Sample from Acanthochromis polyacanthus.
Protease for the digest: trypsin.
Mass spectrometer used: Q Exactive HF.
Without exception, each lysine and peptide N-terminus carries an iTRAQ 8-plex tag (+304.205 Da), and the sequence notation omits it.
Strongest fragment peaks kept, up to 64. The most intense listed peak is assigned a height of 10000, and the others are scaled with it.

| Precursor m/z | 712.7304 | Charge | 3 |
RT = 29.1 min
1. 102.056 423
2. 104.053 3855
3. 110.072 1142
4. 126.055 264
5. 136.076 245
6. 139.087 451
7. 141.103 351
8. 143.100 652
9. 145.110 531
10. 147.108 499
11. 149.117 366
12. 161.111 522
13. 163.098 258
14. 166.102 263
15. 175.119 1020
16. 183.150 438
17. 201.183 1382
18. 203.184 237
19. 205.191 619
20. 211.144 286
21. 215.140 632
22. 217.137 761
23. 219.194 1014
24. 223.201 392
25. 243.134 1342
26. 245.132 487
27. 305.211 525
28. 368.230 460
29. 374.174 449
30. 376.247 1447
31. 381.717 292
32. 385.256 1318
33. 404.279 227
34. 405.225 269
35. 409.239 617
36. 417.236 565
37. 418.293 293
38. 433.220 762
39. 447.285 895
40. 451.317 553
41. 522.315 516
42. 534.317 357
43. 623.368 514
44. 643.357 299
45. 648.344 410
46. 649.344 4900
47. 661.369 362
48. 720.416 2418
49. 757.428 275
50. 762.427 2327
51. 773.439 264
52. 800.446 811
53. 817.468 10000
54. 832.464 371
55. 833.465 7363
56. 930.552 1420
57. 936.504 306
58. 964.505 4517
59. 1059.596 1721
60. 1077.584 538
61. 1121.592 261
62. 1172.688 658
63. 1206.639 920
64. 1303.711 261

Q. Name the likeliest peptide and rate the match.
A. AASDIAMIELPPTHPIR 0.99

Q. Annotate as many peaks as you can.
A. 175.119 = y1, 385.256 = y3, 522.315 = y4, 623.368 = y5, 720.416 = y6, 817.468 = y7, 409.239 = y7 2+, 930.552 = y8, 1059.596 = y9, 1172.688 = y10, 1303.711 = y11, 376.247 = b1, 447.285 = b2, 534.317 = b3, 649.344 = b4, 762.427 = b5, 833.465 = b6, 964.505 = b7, 1077.584 = b8, 1206.639 = b9, 368.230 = y3-NH3, 800.446 = y7-NH3, 643.357 = y11-H2O 2+, 183.150 = int LP-CO, 211.144 = int LP, 215.140 = int IE-CO, 217.137 = int MI-CO, 243.134 = int IE, 245.132 = int MI, 374.174 = int MIE, 433.220 = int PPTH, 102.056 = imm E, 104.053 = imm M, 110.072 = imm H, 305.211 = cleaved tag